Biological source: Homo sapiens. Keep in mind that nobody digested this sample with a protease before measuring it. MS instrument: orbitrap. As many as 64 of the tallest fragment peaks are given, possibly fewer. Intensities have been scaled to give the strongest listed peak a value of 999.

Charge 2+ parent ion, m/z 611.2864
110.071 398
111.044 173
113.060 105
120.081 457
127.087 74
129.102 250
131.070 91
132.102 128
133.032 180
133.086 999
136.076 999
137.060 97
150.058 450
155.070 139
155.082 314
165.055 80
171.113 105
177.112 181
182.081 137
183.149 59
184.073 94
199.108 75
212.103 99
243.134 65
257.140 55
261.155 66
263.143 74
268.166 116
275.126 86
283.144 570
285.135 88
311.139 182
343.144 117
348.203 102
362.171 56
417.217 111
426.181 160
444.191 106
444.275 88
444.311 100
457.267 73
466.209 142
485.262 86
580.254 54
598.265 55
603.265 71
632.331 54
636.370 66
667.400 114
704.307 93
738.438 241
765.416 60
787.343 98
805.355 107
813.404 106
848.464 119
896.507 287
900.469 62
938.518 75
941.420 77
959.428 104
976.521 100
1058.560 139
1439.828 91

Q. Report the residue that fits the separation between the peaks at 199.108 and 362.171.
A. The gap amounts to 163.063; the matching residue is tyrosine (Y) at residue mass 163.063.

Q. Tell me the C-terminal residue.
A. Residue: methionine (M).

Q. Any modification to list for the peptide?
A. None to report.

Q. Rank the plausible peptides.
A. TPYPGGMTPGLM
P(correct): 99%

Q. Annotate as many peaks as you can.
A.
150.058  y1
263.143  y2
417.217  y4
199.108  b2
362.171  b3
704.307  b7
805.355  b8
959.428  b10
787.343  b8-H2O
941.420  b10-H2O
171.113  a2
212.103  internal PGG
268.166  internal PGL
343.144  internal PGGM
444.191  internal PGGMT
136.076  immonium Y

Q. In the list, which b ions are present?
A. b2, b3, b7, b8 and b10.

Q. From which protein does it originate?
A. Pre-mRNA-processing factor 6 (PRPF6, O94906), residues 220 to 231.

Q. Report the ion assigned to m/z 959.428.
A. The signal at m/z 959.428 is annotated b10: the first 10 residues (TPYPGGMTPG), charge 1+.